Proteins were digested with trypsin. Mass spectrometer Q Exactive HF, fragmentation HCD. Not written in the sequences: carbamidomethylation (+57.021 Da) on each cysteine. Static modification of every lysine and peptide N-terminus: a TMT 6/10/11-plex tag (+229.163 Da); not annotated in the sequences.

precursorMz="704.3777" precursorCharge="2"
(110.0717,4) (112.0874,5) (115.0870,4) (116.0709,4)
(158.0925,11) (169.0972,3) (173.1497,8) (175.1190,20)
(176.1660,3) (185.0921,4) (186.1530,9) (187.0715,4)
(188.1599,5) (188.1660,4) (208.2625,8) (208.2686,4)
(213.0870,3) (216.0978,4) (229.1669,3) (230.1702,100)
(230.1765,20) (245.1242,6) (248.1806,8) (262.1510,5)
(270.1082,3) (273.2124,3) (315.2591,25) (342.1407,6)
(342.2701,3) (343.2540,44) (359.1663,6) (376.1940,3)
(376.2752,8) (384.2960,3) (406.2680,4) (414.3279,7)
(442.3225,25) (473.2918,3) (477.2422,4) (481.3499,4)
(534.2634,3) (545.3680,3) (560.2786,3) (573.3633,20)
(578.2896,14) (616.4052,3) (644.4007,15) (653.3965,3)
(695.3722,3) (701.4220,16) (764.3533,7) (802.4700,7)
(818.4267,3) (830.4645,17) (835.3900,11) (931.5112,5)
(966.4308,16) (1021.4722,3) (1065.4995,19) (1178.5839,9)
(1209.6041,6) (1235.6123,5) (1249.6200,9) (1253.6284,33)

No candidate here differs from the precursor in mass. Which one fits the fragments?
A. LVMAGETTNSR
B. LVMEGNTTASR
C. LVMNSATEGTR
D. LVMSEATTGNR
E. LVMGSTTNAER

Best fit: A
Count the b and y ions that match: 16 for A, 8 for B, 7 for C, 7 for D and 7 for E.

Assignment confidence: secure
Annotation: imm(R-NH3) 112.0874; y1-NH3 158.0925; y1 175.1190; int(GE) 187.0715; int(TN) 216.0978; whole tag 230.1702; y2-NH3 245.1242; y2 262.1510; a1 315.2591; b1 343.2540; y3-NH3 359.1663; y3 376.1940; a2 414.3279; b2 442.3225; y4 477.2422; a3 545.3680; y5-H2O 560.2786; b3 573.3633; y5 578.2896; a4 616.4052; b4 644.4007; prec-H2O^2+ 695.3722; b5 701.4220; y7 764.3533; a6 802.4700; b6 830.4645; y8 835.3900; b7 931.5112; y9 966.4308; y10 1065.4995